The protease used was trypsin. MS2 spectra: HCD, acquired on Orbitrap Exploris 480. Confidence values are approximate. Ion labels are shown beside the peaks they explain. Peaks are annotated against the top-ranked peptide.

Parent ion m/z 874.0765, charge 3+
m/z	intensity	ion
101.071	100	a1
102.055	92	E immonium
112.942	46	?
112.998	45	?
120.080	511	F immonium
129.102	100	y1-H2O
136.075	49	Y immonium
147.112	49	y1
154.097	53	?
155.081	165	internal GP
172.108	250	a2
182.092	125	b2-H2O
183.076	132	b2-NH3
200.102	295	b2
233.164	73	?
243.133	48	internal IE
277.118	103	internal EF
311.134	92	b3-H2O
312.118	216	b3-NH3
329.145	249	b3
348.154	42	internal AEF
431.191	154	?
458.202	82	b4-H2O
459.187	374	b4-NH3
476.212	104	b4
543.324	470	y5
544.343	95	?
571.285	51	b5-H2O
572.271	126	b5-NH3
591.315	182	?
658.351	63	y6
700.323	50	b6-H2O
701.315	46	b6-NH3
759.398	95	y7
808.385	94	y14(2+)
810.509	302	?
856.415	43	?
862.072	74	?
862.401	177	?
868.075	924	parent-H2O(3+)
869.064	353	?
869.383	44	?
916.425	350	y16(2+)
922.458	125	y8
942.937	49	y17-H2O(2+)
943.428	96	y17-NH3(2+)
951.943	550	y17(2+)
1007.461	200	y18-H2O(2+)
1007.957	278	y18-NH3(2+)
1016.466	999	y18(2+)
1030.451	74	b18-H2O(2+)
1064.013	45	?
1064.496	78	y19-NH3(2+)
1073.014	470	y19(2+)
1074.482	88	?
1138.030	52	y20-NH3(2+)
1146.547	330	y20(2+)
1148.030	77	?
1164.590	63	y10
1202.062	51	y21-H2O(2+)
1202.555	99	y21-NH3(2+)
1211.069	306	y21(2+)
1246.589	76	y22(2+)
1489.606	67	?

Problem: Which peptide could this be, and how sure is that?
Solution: QAEFIEASENSSYNKYTDGPNKK
Probability: 99%

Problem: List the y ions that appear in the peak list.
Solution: y1, y5, y6, y7, y8, y10, y14, y16, y17, y18, y19, y20, y21 and y22.

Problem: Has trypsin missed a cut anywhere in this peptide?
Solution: Total missed: 2 (after K15 and K22).

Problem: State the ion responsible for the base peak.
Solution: For m/z 1016.466, the assignment is y18(2+): the last 18 residues (EASENSSYNKYTDGPNKK), charge 2+.